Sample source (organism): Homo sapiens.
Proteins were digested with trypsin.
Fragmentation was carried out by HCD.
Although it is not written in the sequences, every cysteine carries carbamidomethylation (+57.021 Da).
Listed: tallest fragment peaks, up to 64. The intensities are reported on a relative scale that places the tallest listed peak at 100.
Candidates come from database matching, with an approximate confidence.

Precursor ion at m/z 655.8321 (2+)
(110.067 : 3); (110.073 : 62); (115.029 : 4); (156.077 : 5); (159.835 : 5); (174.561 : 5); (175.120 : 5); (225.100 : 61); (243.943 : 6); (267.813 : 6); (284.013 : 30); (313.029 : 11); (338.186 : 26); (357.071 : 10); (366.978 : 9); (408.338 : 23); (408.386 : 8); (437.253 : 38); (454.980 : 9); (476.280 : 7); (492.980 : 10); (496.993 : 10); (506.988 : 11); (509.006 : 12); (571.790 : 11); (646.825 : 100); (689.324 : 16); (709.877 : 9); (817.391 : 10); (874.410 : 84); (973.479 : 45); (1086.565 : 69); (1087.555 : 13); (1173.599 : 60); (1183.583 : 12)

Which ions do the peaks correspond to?
mz,ion
175.120,y1 +R
689.324,y7
817.391,y8 +Q
874.410,y9 +G
973.479,y10 +V
1086.565,y11 +L
1173.599,y12 +S
225.100,b2 +HS
338.186,b3 +L
437.253,b4 +V
646.825,precursor-H2O++
110.073,immonium H

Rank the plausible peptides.
HSLVGQGQ[Deamidated]SSGPR, probability 98%

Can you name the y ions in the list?
y1, y7, y8, y9, y10, y11 and y12.